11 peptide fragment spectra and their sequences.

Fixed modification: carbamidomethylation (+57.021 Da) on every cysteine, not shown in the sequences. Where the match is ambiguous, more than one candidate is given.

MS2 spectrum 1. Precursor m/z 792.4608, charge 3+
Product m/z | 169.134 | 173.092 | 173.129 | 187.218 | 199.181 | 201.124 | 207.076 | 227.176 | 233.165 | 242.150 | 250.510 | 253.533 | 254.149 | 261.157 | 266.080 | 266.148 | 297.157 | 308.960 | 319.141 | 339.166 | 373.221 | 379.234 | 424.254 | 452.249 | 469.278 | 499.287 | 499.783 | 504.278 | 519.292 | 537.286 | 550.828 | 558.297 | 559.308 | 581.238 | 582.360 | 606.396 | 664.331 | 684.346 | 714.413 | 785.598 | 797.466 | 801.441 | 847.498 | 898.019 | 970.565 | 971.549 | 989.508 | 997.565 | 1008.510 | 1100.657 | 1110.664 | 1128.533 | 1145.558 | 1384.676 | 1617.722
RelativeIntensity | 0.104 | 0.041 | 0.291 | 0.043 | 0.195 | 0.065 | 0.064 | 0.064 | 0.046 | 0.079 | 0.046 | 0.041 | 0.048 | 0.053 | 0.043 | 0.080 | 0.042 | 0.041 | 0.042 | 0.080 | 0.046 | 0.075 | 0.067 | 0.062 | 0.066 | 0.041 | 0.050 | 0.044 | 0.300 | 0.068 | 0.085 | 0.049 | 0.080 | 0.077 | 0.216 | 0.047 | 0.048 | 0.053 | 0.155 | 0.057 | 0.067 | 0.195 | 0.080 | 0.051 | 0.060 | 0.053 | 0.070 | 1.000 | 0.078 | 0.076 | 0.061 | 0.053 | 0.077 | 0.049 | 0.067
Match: QLNLLPPAIASFLPVSPLGTAQK
Match probability: 0.90
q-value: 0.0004
Ion assignments:
y10: 997.565
b5: 582.360
LL-CO internal: 199.181
y8: 801.441
y7: 714.413
b3-NH3: 339.166
PPA internal: 266.148
b8: 847.498
b2: 242.150
b11-H2O: 1100.657
LPPA internal: 379.234
b4: 469.278
LL internal: 227.176
b4-NH3: 452.249
y11: 1110.664
y5: 504.278
y10^2: 499.287
TA internal: 173.092

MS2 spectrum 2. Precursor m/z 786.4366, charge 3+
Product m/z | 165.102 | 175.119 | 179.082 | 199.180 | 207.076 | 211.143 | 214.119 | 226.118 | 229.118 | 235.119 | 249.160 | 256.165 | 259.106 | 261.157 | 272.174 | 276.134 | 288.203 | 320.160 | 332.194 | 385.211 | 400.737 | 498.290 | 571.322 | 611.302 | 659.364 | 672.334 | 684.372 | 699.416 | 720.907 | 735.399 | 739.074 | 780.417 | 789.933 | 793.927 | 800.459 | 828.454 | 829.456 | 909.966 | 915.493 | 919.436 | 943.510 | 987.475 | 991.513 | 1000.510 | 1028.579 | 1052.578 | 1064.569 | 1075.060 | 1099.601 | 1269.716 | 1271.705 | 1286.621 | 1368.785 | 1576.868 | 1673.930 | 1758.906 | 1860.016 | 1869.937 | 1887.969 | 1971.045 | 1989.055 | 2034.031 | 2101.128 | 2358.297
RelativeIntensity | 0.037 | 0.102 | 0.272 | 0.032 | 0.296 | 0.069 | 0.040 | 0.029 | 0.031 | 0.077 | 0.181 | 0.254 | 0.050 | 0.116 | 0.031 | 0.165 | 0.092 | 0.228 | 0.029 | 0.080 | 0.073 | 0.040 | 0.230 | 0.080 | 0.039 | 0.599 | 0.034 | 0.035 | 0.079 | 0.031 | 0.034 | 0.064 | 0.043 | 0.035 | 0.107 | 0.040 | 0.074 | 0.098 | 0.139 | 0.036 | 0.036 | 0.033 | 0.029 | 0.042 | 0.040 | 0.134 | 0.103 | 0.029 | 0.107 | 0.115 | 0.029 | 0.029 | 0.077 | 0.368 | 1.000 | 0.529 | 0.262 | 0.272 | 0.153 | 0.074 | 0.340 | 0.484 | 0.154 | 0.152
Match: AALLEWPHAVGIALDTKGPEIR
Match probability: 0.99
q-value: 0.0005
Ion assignments:
y16: 1673.930
y15: 1576.868
y18: 1989.055
y17: 1860.016
b3: 256.165
y5: 571.322
y8: 915.493
y12: 1269.716
y7: 800.459
y10: 1099.601
y1: 175.119
y2: 288.203
y13: 1368.785
PH internal: 235.119
y18-H2O: 1971.045
y7^2: 400.737
y9: 1028.579
b5: 498.290
y6: 699.416
b6: 684.372
LD internal: 229.118

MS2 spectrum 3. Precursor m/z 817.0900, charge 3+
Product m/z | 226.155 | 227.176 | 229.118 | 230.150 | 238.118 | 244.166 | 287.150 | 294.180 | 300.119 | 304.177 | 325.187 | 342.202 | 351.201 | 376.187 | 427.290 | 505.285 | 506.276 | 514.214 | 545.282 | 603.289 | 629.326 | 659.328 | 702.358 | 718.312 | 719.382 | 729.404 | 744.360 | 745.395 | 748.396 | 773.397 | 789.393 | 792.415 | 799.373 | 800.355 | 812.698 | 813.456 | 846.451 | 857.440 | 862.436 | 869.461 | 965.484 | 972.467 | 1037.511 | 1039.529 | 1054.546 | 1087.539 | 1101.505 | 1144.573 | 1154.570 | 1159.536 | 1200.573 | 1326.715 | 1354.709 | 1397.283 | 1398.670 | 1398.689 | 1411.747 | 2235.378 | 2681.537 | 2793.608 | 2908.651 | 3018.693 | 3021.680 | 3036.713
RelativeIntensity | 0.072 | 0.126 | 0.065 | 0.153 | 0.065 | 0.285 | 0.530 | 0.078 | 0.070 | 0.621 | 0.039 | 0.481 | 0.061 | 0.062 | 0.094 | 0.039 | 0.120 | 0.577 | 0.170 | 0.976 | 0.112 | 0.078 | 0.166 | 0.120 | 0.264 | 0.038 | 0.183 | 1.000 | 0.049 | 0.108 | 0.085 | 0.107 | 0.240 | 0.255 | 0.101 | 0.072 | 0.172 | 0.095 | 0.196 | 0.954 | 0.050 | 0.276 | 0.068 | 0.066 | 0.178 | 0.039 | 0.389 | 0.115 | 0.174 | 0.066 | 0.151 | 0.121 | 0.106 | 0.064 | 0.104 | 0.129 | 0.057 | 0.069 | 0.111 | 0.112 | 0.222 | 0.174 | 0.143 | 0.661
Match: GPPVLAEDFLDIQGQPINPWSR
Match probability: 0.90
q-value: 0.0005
Ion assignments:
y7: 869.461
y9: 1054.546
b11: 1154.570
y4: 545.282
y5: 659.328
y9-NH3: 1037.511
b4: 351.201

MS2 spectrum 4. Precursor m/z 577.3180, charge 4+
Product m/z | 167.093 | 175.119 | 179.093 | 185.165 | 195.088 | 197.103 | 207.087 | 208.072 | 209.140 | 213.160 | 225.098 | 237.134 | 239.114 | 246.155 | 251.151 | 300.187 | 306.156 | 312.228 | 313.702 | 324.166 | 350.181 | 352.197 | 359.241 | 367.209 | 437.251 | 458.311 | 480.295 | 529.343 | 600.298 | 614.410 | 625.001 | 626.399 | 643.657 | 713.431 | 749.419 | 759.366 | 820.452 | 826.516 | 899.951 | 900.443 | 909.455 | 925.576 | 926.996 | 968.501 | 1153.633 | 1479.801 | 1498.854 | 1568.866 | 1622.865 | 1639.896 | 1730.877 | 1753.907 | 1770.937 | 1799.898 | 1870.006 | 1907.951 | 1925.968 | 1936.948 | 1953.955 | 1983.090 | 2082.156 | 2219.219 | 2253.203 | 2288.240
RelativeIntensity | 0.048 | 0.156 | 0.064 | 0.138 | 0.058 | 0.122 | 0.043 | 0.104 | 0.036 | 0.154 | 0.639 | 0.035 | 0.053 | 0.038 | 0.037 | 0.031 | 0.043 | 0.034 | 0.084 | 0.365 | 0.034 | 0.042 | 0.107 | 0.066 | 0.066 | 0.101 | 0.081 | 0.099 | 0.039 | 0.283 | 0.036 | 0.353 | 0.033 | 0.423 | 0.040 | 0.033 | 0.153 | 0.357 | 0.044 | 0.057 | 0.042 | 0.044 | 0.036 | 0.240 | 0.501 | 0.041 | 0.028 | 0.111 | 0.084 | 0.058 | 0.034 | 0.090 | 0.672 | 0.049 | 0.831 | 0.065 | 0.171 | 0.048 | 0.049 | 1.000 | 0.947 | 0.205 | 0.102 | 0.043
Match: SHVIVMAATNRPNSVDVALRR
Match probability: 0.99
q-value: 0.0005
Ion assignments:
y18: 1983.090
y19: 2082.156
y17: 1870.006
y16: 1770.937
b2: 225.098
parent^2: 1153.633
b3: 324.166
y5: 614.410
y20: 2219.219
y1: 175.119
VI internal: 213.160
y15^2: 820.452
VI-CO internal: 185.165
a2: 197.103
y14: 1568.866
y16-NH3: 1753.907
y15-NH3: 1622.865
b4: 437.251
y15: 1639.896
b2-H2O: 207.087
b3-H2O: 306.156
y13-H2O: 1479.801
y13^2: 749.419
y17-NH3^2: 926.996
HV-CO internal: 209.140
HV internal: 237.134
VIV internal: 312.228

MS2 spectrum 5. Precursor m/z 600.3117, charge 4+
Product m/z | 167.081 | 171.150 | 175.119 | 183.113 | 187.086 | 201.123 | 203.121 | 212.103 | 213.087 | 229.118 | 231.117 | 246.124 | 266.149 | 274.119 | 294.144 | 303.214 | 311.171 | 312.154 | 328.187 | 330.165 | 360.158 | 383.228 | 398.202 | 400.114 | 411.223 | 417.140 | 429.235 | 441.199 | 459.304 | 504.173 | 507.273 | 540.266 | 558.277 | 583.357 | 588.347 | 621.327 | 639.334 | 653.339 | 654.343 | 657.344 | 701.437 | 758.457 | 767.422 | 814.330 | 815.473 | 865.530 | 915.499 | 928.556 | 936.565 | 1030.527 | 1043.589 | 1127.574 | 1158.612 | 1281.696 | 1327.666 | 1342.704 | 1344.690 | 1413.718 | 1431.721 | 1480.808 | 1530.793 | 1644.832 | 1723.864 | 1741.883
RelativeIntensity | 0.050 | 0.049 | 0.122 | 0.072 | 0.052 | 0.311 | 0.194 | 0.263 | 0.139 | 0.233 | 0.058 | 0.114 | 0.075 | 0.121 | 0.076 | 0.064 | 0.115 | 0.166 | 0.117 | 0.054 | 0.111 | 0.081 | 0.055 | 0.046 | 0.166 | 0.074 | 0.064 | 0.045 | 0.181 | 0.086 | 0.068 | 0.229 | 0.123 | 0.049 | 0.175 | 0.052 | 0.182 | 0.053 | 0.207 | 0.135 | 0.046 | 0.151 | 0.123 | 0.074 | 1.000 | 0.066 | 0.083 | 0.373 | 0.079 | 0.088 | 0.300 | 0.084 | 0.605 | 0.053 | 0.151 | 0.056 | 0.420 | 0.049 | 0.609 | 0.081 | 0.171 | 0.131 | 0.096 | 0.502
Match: ETVVEVPNVSWDDIGGLEGVKR
Match probability: 0.99
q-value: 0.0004
Ion assignments:
y8: 815.473
y13: 1431.721
y11: 1158.612
y16: 1741.883
y12: 1344.690
y9: 928.556
TV internal: 201.123
y10: 1043.589
PN internal: 212.103
VE internal: 229.118
b5-H2O: 540.266
b6-H2O: 639.334
y4: 459.304
y5: 588.347
y14: 1530.793
b4-H2O: 411.223
b3-H2O: 312.154
y7: 758.457
y12-NH3: 1327.666
b2-H2O: 213.087
b6: 657.344
y15: 1644.832
b5: 558.277
y1: 175.119
SW internal: 274.119
VVE internal: 328.187
VPN internal: 311.171
SW-CO internal: 246.124
y16-H2O: 1723.864
SWDD internal: 504.173
WDD internal: 417.140
TV-H2O internal: 183.113
y2: 303.214
b4: 429.235
PNVS internal: 398.202
b3: 330.165
y13-H2O: 1413.718
y6: 701.437

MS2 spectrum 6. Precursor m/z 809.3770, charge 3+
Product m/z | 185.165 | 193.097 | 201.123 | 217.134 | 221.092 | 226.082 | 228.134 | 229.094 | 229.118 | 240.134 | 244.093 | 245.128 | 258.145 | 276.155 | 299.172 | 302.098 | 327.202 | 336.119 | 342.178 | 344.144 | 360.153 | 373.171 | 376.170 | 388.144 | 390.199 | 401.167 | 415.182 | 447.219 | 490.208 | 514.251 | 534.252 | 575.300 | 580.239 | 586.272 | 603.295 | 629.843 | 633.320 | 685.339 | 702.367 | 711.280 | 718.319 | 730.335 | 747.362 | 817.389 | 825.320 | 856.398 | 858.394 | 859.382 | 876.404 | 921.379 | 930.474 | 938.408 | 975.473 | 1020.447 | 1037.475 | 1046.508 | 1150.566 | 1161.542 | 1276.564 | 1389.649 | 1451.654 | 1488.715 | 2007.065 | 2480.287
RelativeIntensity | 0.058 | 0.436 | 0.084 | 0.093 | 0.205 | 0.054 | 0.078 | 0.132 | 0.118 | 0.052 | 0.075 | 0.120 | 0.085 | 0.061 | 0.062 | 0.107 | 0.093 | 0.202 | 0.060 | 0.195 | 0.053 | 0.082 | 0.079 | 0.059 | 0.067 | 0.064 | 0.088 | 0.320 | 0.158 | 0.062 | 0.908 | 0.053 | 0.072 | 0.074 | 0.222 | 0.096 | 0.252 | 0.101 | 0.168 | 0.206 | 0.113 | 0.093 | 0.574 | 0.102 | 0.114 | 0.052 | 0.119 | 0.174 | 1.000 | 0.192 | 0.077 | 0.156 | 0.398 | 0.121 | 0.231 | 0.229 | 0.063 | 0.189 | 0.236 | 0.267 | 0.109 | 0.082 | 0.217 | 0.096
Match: GYDPFMNLVLDDAVENVSGNEK
Match probability: 0.99
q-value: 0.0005
Ion assignments:
y8: 876.404
y5: 534.252
y7: 747.362
a2: 193.097
y9: 975.473
y4: 447.219
y13: 1389.649
y6: 633.320
y12: 1276.564
b9: 1037.475
y10: 1046.508
PFMNL internal: 603.295
b6: 711.280
b2: 221.092
b3: 336.119
LDD internal: 344.144
b8-NH3: 921.379
y11: 1161.542
y8-NH3: 859.382
PFMNLV internal: 702.367
PFMN internal: 490.208
b8: 938.408
b9-NH3: 1020.447
PF internal: 245.128
y8-H2O: 858.394
LD internal: 229.118
b7: 825.320
b13: 1451.654
DDA internal: 302.098
NLV internal: 327.202
y7-NH3: 730.335
PF-CO internal: 217.134
LDDA internal: 415.182
y2-H2O: 258.145
LD-CO internal: 201.123
y14: 1488.715
y3-NH3: 373.171
PFM internal: 376.170
NL internal: 228.134
EN internal: 244.093
b5: 580.239
y3: 390.199
DDAV internal: 401.167
b10: 1150.566
y2: 276.155
SGNE internal: 388.144
EN-H2O internal: 226.082
DPF internal: 360.153

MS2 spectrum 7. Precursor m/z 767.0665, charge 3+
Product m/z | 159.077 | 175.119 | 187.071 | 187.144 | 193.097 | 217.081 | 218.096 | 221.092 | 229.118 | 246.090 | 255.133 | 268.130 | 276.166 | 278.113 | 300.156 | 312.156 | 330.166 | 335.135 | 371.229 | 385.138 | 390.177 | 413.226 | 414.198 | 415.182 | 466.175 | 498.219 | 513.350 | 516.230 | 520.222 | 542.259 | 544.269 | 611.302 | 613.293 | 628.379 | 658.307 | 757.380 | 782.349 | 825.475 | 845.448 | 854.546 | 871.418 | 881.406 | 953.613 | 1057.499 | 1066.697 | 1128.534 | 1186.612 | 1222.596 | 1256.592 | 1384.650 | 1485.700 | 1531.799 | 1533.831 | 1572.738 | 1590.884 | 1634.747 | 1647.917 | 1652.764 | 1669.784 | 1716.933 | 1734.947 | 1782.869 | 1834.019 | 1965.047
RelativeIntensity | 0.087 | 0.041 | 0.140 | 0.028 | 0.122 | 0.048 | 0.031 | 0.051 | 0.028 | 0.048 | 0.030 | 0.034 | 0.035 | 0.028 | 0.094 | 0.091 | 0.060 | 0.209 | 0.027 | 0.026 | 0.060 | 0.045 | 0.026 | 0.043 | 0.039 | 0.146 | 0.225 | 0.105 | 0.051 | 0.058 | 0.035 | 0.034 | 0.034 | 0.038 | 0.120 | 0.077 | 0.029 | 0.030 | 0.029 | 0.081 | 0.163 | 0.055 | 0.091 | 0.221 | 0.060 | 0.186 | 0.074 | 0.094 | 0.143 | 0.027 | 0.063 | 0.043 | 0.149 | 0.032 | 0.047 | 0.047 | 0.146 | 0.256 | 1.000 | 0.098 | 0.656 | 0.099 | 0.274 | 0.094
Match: GYNMVSGGTDNHLVLLDLRPK
Match probability: 0.99
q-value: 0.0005
Ion assignments:
y16: 1734.947
y17: 1834.019
y4: 513.350
b3: 335.135
y15: 1647.917
a2: 193.097
y16-H2O: 1716.933
y18: 1965.047
y8: 953.613
y7: 854.546
y9: 1066.697
b2: 221.092
y14: 1590.884
b4: 466.175
y5: 628.379

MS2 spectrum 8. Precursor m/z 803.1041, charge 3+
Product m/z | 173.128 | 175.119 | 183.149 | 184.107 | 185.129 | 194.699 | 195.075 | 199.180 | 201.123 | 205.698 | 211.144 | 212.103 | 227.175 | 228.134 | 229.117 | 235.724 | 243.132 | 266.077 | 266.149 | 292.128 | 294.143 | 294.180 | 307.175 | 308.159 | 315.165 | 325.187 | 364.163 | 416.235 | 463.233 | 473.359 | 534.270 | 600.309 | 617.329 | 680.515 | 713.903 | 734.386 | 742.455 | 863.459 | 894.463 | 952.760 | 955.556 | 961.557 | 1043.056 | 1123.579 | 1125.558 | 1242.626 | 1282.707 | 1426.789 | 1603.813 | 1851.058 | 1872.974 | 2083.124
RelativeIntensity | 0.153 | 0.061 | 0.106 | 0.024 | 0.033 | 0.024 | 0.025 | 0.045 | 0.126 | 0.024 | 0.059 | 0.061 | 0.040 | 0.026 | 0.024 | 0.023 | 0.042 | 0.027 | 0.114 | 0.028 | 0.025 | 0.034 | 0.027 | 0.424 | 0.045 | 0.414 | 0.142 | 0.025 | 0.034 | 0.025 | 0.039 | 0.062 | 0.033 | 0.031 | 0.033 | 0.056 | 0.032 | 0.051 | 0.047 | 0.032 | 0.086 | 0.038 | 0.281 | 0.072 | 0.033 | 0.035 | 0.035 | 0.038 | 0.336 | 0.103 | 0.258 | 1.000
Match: NPIPLFGICLGHQLLSLAVGCK
Match probability: 0.90
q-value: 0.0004
Ion assignments:
y19: 2083.124
b3-NH3: 308.159
b3: 325.187
y17: 1872.974
LS-CO internal: 173.128
y3: 364.163
LS internal: 201.123
PI-CO internal: 183.149
b2: 212.103
PI internal: 211.144
y7: 734.386
y16^2: 863.459
LL-CO internal: 199.180
LL internal: 227.175
y5: 534.270
y4: 463.233
LA internal: 185.129
b3-H2O: 307.175
AVG internal: 228.134
b2-NH3: 195.075
a2: 184.107

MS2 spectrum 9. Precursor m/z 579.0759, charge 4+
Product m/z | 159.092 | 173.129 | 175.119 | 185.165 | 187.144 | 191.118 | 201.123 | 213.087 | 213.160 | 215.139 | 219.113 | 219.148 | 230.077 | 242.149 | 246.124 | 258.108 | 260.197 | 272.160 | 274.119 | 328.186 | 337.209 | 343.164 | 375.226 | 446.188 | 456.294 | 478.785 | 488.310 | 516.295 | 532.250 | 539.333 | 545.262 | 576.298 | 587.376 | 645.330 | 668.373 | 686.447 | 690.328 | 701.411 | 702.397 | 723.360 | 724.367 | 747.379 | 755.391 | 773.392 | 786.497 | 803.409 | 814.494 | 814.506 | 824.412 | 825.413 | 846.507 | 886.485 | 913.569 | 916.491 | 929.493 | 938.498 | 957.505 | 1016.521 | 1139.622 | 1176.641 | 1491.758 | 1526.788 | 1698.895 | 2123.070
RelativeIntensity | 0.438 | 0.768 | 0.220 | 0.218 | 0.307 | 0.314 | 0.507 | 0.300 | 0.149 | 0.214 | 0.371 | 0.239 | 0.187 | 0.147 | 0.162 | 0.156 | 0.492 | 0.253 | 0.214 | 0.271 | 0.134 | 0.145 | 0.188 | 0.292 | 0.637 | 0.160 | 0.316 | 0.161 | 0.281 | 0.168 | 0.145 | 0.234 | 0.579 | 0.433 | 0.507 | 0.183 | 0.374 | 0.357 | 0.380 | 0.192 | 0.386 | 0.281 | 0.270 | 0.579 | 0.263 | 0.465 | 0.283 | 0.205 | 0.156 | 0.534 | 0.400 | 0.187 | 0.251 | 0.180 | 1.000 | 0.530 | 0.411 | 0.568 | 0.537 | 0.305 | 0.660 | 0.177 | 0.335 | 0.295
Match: TIRYPDPNIKVNDTVVIDIK
Match probability: 0.90
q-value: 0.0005
Ion assignments:
y5: 587.376
b7-H2O: 825.413
y2: 260.197
y4: 488.310
a2: 187.144
b13-NH3^2: 755.391
b15^3: 576.298
b2: 215.139
y3: 375.226
y6: 686.447
b13: 1526.788
b4-H2O: 516.295

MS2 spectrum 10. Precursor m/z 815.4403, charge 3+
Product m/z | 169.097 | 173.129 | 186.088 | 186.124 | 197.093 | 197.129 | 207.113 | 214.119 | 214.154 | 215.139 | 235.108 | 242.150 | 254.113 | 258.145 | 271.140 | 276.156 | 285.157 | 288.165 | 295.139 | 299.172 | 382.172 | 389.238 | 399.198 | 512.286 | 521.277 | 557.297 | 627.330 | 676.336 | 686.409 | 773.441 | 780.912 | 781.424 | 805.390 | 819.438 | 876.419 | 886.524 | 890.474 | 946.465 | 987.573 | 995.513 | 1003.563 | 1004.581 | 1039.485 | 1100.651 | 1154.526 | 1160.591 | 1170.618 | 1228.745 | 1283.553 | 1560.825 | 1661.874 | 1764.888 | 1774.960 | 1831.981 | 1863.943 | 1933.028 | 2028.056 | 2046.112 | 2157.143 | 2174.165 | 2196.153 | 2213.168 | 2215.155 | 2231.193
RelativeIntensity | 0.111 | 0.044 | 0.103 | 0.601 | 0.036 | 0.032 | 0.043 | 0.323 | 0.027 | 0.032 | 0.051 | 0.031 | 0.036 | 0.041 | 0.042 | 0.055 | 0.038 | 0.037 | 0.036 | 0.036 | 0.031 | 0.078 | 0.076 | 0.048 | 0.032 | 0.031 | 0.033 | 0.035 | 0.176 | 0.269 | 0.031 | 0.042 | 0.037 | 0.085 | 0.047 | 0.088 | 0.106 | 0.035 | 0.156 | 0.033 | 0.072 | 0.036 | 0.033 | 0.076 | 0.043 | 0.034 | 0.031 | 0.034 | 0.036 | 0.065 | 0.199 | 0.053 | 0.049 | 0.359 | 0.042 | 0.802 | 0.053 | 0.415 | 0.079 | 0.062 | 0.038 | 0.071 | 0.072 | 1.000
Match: NVGQITGLTGCDKLTISPSLLEK
Match probability: 0.99
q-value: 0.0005
Ion assignments:
y21: 2231.193
y18: 1933.028
a2: 186.124
y19: 2046.112
y17: 1831.981
b2: 214.119
y7: 773.441
y15: 1661.874
y6: 686.409
y9: 987.573
GQ internal: 186.088
y8: 886.524
y20-NH3: 2157.143
y3: 389.238
b4: 399.198
y10: 1100.651
y21-H2O: 2213.168
y14: 1560.825
y20: 2174.165
y2: 276.156
y16: 1774.960
b5: 512.286
b3: 271.140
y2-H2O: 258.145
VGQ internal: 285.157
GQI internal: 299.172
b2-NH3: 197.093
b3-NH3: 254.113
y11: 1228.745
IT-H2O internal: 197.129
IT internal: 215.139
QI internal: 242.150
b4-NH3: 382.172
y14^2: 780.912
QI-CO internal: 214.154

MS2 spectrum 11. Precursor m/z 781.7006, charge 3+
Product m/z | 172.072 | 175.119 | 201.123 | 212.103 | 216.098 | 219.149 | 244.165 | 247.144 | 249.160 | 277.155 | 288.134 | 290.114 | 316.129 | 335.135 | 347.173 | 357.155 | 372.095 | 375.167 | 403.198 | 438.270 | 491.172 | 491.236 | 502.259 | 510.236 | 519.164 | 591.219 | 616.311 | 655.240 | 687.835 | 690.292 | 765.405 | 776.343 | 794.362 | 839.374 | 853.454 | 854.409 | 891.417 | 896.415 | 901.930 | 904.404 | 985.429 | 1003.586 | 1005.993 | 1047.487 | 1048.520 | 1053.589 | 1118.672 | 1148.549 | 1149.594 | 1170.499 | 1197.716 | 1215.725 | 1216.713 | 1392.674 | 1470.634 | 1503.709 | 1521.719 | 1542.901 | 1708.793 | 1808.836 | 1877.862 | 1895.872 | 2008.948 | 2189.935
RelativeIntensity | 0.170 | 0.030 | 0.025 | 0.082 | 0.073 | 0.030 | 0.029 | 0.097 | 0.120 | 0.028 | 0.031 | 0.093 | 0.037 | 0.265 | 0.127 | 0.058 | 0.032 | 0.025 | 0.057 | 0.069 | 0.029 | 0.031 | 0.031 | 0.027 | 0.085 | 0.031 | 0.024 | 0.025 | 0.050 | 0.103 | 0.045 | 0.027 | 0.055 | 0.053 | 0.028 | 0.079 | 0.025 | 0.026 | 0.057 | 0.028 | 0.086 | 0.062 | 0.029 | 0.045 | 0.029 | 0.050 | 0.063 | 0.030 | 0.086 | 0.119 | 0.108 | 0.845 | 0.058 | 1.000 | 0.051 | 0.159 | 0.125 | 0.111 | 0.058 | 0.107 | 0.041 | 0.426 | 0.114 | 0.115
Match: GNYLSTWEPFTTSKDNPNGSK
Match probability: 0.99
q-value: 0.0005
Ion assignments:
y13: 1392.674
y17: 1895.872
b3: 335.135
b2: 172.072
y14-H2O: 1503.709
y14: 1521.719
YL-CO internal: 249.160
y18: 2008.948
y16: 1808.836
NP internal: 212.103
y15^2: 854.409
STW-H2O internal: 357.155
y13-H2O^2: 687.835
y10: 1047.487
y17-H2O: 1877.862
WE internal: 316.129
TW internal: 288.134
y5: 502.259
y11: 1148.549
YL internal: 277.155
y16-NH3^2: 896.415
STW internal: 375.167
LS internal: 201.123
y6: 616.311

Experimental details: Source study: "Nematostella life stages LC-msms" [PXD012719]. Source organism: Nematostella vectensis. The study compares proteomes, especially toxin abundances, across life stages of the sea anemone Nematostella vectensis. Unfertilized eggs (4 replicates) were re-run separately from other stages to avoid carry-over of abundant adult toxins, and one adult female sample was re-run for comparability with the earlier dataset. Enzyme used for proteolysis: trypsin. Instrument = Q Exactive. These are deconvoluted peaks, so an ion of higher charge, the precursor included, can appear at its 1+ m/z.